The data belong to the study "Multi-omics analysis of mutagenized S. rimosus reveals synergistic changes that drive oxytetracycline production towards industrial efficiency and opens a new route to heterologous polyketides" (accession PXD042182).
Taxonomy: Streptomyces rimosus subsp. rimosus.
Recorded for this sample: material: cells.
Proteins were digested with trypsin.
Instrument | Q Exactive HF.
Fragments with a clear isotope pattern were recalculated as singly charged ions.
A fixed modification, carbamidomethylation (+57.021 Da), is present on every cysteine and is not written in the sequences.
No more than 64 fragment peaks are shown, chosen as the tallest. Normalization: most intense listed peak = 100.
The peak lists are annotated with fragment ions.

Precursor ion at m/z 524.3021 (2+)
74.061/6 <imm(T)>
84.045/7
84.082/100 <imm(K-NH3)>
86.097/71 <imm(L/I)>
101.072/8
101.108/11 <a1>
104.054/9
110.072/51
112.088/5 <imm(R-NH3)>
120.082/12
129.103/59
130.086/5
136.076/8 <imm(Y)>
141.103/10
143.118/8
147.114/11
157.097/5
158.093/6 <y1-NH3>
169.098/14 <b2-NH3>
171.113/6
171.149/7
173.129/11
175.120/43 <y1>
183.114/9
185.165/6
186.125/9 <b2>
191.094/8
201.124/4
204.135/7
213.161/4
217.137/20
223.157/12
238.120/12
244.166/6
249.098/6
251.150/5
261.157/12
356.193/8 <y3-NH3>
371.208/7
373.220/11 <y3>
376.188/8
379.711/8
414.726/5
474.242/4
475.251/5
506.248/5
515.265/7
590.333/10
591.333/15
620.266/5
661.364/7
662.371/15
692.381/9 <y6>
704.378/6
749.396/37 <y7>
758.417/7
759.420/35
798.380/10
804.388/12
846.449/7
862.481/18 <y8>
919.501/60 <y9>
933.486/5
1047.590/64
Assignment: KGLGGYVPTR, almost certain, 99%
Elemental formula: C47H78N14O13; Calculated monoisotopic mass: 1046.5873 Da; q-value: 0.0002; Protein: Pyruvate dehydrogenase E1 component (aceE1, A0ABY3Z6V9); Protein positions: 473-482; Taxon: Streptomyces rimosus; Measured neutral mass: 1046.590 Da